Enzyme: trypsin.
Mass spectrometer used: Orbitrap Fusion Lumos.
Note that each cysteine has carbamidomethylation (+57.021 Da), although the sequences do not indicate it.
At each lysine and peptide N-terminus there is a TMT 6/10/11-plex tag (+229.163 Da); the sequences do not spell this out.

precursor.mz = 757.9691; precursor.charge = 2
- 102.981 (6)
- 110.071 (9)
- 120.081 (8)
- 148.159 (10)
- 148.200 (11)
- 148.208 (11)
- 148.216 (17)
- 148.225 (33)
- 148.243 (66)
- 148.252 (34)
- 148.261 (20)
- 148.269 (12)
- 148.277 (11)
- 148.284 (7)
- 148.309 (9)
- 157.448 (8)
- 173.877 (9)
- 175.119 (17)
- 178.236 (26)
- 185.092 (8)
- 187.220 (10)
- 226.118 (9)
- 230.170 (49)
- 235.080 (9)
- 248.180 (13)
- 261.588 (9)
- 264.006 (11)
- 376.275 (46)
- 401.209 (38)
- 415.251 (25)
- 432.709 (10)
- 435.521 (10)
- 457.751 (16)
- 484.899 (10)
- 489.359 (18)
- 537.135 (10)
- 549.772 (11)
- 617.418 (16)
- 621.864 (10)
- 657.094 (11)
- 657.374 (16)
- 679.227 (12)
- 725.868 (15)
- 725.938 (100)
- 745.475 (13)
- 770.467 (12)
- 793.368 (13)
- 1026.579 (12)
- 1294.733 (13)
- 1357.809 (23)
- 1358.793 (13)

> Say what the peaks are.
230.170,tag ion
376.275,y1
415.251,b2
489.359,y2
617.418,y3
657.374,b4
745.475,y4
770.467,b5
1026.579,b7

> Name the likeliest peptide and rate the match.
GQLELQQLK
Estimated confidence: firm, 99%